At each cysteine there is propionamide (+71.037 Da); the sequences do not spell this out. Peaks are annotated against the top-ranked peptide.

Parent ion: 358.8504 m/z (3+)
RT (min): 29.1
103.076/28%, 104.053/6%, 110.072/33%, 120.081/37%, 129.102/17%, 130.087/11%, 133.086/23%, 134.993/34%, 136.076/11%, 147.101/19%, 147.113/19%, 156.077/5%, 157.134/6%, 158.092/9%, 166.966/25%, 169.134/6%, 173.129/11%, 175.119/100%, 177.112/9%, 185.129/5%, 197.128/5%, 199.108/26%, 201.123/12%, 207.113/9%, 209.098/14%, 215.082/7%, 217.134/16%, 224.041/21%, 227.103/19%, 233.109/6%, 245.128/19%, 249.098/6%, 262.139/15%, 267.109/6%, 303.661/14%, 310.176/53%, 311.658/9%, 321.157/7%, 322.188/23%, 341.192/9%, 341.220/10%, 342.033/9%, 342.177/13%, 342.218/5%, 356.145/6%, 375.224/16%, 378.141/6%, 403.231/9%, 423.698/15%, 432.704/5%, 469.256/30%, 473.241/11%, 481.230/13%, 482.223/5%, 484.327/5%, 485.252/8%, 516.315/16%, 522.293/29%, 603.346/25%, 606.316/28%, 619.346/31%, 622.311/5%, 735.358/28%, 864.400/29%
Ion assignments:
ion	m/z
y1	175.119
y2	322.188
y3	469.256
y4	606.316
y4^2	303.661
y5	735.358
y6	864.400
y6^2	432.704
y7^2	481.230
y7^3	321.157
y1-NH3	158.092
y6-H2O^2	423.698
int. PEE	356.145
imm H	110.072
imm F	120.081
Candidate: LPEEHFFR (99%)
PTMs: none; Error: -0.1 ppm; Matched intensity: 35%; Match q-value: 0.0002; Residues whose order the peaks leave open: none

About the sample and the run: The protein sample was treated with trypsin for digestion. Note that the instrument was Q Exactive.